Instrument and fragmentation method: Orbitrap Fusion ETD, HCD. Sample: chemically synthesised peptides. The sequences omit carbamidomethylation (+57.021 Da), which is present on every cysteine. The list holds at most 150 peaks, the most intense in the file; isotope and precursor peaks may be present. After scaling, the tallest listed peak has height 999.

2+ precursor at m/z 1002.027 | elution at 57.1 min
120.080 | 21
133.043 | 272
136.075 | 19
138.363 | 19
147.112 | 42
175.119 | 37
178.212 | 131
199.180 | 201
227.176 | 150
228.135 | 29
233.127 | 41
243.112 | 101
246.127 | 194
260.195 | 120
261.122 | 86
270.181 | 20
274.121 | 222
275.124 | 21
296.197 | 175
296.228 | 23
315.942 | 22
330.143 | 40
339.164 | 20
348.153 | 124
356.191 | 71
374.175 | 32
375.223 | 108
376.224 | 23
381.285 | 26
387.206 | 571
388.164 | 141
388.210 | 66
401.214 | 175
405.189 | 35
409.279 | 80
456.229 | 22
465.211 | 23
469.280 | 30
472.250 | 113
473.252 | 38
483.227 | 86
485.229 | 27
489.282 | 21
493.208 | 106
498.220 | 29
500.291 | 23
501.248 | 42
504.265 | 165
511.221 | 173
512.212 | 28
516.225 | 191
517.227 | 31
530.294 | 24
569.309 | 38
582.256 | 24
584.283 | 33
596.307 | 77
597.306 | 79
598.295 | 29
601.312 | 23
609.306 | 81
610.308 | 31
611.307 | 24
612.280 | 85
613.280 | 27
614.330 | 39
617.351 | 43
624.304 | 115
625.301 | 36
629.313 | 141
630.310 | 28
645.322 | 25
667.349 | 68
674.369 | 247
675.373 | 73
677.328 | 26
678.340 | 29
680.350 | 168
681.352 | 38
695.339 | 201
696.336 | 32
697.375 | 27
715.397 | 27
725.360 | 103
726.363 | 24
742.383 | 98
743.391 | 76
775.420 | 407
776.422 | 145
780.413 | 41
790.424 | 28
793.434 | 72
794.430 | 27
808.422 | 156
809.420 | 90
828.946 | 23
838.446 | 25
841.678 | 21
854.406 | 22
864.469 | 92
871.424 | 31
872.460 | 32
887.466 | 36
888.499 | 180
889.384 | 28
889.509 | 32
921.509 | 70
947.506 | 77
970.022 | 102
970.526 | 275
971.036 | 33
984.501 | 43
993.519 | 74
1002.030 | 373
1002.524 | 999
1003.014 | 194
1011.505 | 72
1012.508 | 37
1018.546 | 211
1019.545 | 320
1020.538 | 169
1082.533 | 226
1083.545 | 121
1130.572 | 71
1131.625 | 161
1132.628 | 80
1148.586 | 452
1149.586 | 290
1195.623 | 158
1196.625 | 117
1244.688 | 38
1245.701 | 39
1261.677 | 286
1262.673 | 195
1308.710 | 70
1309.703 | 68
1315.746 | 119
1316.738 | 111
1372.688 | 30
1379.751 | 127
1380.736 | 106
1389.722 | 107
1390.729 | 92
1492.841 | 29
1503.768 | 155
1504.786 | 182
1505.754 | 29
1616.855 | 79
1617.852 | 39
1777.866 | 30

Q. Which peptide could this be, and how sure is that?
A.
1) PYSYIALIAM[Oxidation]AIAHAPER: 99%

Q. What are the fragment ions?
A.
immonium Y 136.075
y1 175.119
a2 233.127
b2-H2O 243.112
b2 261.122
b3-H2O 330.143
b3 348.153
y3 401.214
y4 472.250
y4 iso1 473.252
a4 483.227
b4-H2O 493.208
b4 511.221
a5 596.307
y5 609.306
y5 iso1 610.308
y5 iso2 611.307
b5 624.304
b5 iso1 625.301
a6 667.349
b6-H2O 677.328
y6 680.350
y6 iso1 681.352
b6 695.339
b6 iso1 696.336
y7-H2O 775.420
y7-H2O iso1 776.422
b7-H2O 790.424
y7 793.434
y7 iso1 794.430
b7 808.422
b7 iso1 809.420
y8 864.469
b8 921.509
y9-CH4SO 947.506
precursor-CH4SO(2+) 970.022
precursor-NH3(2+) 993.519
precursor(2+) 1002.030
y9 1011.505
y9 iso1 1012.508
y10-CH4SO 1018.546
y10 1082.533
y10 iso1 1083.545
y11-CH4SO 1131.625
y11-CH4SO iso1 1132.628
y11 1195.623
y11 iso1 1196.625
y12 1308.710
y12 iso1 1309.703
y13-CH4SO 1315.746
y13-CH4SO iso1 1316.738
y13 1379.751
y13 iso1 1380.736
y14 1492.841

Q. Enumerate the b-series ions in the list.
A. b2, b3, b4, b5, b6, b7 and b8.

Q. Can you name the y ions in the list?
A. y1, y3, y4, y5, y6, y7, y8, y9, y10, y11, y12, y13 and y14.

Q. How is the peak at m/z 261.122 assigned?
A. The ion observed at m/z 261.122 is b2. It represents the first 2 residues (PY), charge 1+.